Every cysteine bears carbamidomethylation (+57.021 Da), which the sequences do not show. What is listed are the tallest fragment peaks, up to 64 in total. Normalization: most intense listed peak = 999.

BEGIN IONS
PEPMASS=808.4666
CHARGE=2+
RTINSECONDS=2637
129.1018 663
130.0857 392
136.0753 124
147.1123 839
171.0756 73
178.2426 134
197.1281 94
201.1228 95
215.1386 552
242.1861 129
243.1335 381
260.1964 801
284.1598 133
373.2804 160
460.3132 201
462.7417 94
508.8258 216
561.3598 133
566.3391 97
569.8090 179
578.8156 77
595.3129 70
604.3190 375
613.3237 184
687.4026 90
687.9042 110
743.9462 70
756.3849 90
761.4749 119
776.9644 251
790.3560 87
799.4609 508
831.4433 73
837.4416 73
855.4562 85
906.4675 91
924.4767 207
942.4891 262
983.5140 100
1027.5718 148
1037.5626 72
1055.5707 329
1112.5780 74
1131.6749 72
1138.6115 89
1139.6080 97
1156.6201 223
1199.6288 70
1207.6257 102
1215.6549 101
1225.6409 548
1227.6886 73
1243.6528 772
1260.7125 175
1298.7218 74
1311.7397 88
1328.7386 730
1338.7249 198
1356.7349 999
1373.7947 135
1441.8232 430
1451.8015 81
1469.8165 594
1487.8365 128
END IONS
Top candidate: EIIEDRVSITSLLK
Chance of being right: 0.99
Elemental formula: C71H126N18O24 | Calculated mass: 1614.9192 Da | Cleavages seen: 13 of 13 | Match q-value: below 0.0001 | Protein's organism: Prevotella intermedia
Fragment matches: b_12 1356.7349; y_1 147.1123; y_2 260.1964; b_11 1243.6528; a_12 1328.7386; y_1-H2O 129.1018; b_13 1469.8165; a_2 215.1386; b_11-H2O 1225.6409; precursor-H2O^2 799.4609; a_13 1441.8232; y_1-NH3 130.0857; b_2 243.1335; b_9 1055.5707; b_8 942.4891; b_10 1156.6201; y_9^2 508.8258; b_8-H2O 924.4767; y_4 460.3132; b_12-H2O 1338.7249; b_11-H2O^2 613.3237; b_10-H2O^2 569.8090; y_11 1260.7125; y_3 373.2804; a_9 1027.5718; y_12 1373.7947; y_5 561.3598; y_2-H2O 242.1861; y_7 761.4749; y_12^2+i 687.9042; a_11 1215.6549; b_10-H2O+i 1139.6080; y_10^2 566.3391; int SI 201.1228; b_8-H2O^2 462.7417; y_12^2 687.4026; b_6 756.3849; b_10-H2O 1138.6115; b_7 855.4562; b_13-H2O 1451.8015; b_10^2 578.8156; b_7-H2O 837.4416; y_10 1131.6749; b_9-H2O 1037.5626; y_13^2 743.9462

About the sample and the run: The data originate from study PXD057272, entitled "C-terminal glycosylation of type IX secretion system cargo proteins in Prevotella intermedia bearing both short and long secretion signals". Species: Prevotella intermedia ATCC 25611 = DSM 20706. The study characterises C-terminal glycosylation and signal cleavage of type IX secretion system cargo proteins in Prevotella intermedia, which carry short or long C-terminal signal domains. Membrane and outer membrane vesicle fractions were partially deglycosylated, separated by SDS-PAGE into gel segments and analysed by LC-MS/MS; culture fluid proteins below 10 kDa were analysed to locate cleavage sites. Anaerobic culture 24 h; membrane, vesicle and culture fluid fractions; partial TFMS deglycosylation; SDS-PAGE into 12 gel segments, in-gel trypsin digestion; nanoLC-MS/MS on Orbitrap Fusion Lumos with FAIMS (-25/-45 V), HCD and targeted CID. The sample: strain: ATCC 25611; medium: brain-heart infusion and tryptic soy broth with hemin, vitamin K and cysteine; time: 24 h growth. Digestion enzyme: trypsin. Instrument = Orbitrap Fusion Lumos.